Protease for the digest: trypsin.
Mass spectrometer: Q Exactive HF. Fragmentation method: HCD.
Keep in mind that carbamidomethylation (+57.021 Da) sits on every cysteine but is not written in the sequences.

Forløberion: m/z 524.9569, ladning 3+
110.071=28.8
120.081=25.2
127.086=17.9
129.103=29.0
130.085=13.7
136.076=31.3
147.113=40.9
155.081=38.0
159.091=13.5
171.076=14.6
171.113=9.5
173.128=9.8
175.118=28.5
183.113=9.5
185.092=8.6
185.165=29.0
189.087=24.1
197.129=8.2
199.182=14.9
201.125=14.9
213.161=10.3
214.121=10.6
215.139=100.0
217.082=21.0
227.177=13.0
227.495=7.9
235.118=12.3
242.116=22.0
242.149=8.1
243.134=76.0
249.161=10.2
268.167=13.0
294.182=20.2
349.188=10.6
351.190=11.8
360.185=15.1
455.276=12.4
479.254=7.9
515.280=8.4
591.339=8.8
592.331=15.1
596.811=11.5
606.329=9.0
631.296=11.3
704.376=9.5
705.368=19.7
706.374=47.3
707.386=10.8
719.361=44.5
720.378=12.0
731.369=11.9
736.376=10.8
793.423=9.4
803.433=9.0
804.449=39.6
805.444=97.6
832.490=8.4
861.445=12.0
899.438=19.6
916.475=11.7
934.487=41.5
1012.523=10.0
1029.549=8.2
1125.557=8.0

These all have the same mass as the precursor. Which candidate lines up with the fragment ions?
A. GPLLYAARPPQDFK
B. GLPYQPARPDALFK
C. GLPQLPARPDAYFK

Option: A; peptide: GPLLYAARPPQDFK. How many b and y ions match? 8 for A, 4 for B and 4 for C.

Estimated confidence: high, 99%
Identified fragments:
mz,ion
147.113,y1+
294.182,y2+
731.369,y6+
1029.549,y9+
515.280,y9++
596.811,y10++
155.081,b2+
268.167,b3+
129.103,y1-H2O+
130.085,y1-NH3+
1012.523,y9-NH3+
705.368,b13-NH3++
127.086,a2+
120.081,immonium F
136.076,immonium Y